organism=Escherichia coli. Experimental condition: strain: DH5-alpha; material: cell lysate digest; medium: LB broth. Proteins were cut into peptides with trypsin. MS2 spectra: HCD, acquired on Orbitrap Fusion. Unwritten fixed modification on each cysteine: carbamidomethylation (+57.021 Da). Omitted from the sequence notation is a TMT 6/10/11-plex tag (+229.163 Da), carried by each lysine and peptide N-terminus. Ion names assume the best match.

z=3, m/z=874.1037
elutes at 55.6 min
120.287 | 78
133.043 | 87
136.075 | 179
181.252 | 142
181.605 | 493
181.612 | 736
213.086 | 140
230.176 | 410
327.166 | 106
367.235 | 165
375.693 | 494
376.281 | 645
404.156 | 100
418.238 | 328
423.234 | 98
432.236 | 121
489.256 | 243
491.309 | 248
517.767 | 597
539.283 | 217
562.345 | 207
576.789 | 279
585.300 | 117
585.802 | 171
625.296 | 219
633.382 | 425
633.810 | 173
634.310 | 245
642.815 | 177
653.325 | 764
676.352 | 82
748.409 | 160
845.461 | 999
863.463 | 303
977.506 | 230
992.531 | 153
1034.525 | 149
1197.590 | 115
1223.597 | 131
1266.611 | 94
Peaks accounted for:
376.28 → y1
491.31 → y2
562.35 → y3
633.38 → y4
748.41 → y5
845.46 → y6
423.23 → y6²⁺
992.53 → y7
1223.60 → y9
367.24 → b1
539.28 → b3
653.33 → b4
327.17 → b4²⁺
375.69 → b5²⁺
863.46 → b6
432.24 → b6²⁺
977.51 → b7
489.26 → b7²⁺
1034.53 → b8
517.77 → b8²⁺
1197.59 → b9
642.82 → b10²⁺
1266.61 → b10-H2O
633.81 → b10-H2O²⁺
634.31 → b10-NH3²⁺
213.09 → PD internal
133.04 → imm C(cam)
136.08 → imm Y
Candidates, best first:
1) HGDNPLNGYSICAFPDAADK, probability 99%
Mods: only the fixed ones; Chemical formula: C109[13C]8H176N28[15N]2O36S; Calculated monoisotopic mass: 2619.2793 Da; Precursor mass error: +3.8 ppm; Matched intensity: 71%; Backbone bonds with an ion: 17 of 19; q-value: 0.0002; Organism: Escherichia coli; Stretches of unproven order: G2-D3, C12-A13